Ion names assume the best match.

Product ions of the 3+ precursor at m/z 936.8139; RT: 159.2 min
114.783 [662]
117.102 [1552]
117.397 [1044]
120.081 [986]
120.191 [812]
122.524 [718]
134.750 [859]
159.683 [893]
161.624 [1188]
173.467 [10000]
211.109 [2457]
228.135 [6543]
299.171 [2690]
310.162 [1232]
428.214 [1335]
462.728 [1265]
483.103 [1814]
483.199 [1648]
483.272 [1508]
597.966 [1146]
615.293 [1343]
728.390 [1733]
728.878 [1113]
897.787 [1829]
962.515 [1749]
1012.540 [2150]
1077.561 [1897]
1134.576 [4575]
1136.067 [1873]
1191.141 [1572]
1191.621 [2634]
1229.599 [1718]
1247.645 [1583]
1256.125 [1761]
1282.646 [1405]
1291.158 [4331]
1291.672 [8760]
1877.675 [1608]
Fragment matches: 1229.60 (y10), 728.39 (y12^2+ +IL), 1012.54 (y15^2+ +TK[Biotin]I), 1134.58 (y17^2+ +DE), 1291.16 (y20^2+ +AEL), 228.14 (b2 +VQ), 299.17 (b3 +A), 428.21 (b4 +E), 1282.65 (y20-NH3^2+), 211.11 (b2-NH3)
Candidate sequences: {"VQAELDETK[Biotin]IILHNTMESLLER": "very weak"}
Precursor neutral mass: 2807.420 Da

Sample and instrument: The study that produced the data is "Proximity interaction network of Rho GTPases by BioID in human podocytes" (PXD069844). The sample comes from Homo sapiens. Recorded for this sample: material: immortalized podocytes, streptavidin pulldown; treatment: BioID bait Rac1; genotype: nucleotide-free mutant. Digestion protease: trypsin. Acquired on Orbitrap Fusion.